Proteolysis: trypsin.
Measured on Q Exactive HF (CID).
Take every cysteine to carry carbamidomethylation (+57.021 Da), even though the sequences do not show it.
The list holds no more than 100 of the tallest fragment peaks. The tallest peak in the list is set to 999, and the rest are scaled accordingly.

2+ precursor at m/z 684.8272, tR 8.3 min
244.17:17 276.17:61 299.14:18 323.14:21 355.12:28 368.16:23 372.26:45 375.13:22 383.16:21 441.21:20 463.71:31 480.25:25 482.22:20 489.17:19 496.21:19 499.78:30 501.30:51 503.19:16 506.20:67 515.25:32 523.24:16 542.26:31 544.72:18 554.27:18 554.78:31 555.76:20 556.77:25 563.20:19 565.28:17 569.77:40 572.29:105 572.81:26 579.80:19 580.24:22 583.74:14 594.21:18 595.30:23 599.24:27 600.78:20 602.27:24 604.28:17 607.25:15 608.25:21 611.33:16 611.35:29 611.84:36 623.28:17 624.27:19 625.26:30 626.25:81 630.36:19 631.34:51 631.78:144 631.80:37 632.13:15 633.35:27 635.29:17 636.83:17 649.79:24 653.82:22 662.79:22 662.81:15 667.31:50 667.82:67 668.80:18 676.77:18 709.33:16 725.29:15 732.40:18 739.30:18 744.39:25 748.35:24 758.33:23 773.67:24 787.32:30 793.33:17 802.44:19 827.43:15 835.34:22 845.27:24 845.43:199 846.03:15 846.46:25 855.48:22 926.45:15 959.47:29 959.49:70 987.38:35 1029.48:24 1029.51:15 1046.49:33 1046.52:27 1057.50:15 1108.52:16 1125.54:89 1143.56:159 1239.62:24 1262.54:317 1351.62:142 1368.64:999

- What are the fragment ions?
  244.17 is y2 | 372.26 is y3 | 501.30 is y4 | 744.39 is y6 | 845.43 is y7 | 959.49 is y8 | 480.25 is y8²⁺ | 1046.52 is y9 | 1143.56 is y10 | 572.29 is y10²⁺ | 323.14 is b3 | 625.26 is b6 | 739.30 is b7 | 827.43 is y7-H2O | 1029.48 is y9-NH3 | 515.25 is y9-NH3²⁺ | 1125.54 is y10-H2O | 506.20 is b5-H2O | 607.25 is b6-H2O | 1368.64 is precursor

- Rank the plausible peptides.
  {"[Gln->pyro-Glu]-QNPSNTNEEKPK": 0.99}

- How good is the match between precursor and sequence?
  The m/z should be 684.8231 in theory, so the error is +5.9 ppm.

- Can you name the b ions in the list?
  b3, b6 and b7.

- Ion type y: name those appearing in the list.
  y2, y3, y4, y6, y7, y8, y9 and y10.